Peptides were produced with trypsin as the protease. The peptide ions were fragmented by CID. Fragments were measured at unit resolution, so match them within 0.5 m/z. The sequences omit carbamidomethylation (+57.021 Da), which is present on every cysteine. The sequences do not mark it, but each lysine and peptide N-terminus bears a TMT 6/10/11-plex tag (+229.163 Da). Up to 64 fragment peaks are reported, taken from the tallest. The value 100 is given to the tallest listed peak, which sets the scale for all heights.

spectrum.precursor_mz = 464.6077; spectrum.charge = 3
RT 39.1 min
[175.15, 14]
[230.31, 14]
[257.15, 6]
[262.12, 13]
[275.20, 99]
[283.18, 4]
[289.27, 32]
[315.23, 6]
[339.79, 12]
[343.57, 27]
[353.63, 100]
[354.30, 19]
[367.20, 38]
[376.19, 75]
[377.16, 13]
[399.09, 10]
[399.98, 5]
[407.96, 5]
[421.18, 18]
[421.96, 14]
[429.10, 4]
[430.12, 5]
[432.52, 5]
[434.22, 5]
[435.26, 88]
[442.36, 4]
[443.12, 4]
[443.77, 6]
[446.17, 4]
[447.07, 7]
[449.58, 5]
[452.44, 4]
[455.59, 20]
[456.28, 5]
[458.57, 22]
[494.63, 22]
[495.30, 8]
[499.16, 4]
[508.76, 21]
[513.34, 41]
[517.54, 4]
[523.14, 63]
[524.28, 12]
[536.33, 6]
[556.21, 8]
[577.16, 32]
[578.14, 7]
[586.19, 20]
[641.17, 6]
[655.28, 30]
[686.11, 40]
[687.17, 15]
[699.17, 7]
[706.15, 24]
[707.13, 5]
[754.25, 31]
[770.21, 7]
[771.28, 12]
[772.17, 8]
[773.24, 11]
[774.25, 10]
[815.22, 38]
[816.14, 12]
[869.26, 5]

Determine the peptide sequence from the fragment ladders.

Charge 3+ and m/z 464.6077 put the neutral mass of the precursor at 1390.801 Da.

The y ladder begins at 19.018 (water plus a proton) and is read from the C-terminus:
y1 376.19: +357.17 = K(+229.16)
y2 523.14: +146.95 = F
y3 686.11: +162.97 = Y
y4 815.22: +129.11 = E
Delta mass, final y ion to intact peptide (MH+): 576.59 = residues not identified by this step

The b-ion series, read from the N-terminus, with a start of 1.007 (one proton):
b1 367.20: +366.19 = H with the terminal +229.16
b3 577.16: +209.96 = maybe L/I + P; order not shown
b4 706.15: +128.99 = E
b5 869.26: +163.11 = Y
Delta mass, final b ion to full peptide (MH+ minus water): 504.54 = maybe F + K(+229.16), or K(+229.16) + M(+15.99); order not shown

Combined: H(209.96 Da)EYFK. These steps give only the mass of each gap.

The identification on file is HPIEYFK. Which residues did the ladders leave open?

- PI: calculated 210.137, observed 209.96
Its calculated mass is 1390.801 Da, and the precursor gives 1390.801.

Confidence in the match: very strong
Peak annotations: 376.19 -> y1; 523.14 -> y2; 262.12 -> y2^2; 686.11 -> y3; 343.57 -> y3^2; 815.22 -> y4; 407.96 -> y4^2; 513.34 -> y6^2; 367.20 -> b1; 577.16 -> b3; 289.27 -> b3^2; 706.15 -> b4; 353.63 -> b4^2; 869.26 -> b5; 435.26 -> b5^2; 508.76 -> b6^2; 399.09 -> y4-H2O^2; 455.59 -> y5-H2O^2; 446.17 -> b2-H2O; 458.57 -> precursor-H2O^3; 377.16 -> y1 iso1; 524.28 -> y2 iso1; 578.14 -> b3 iso1; 687.17 -> y3 iso1; 707.13 -> b4 iso1; 816.14 -> y4 iso1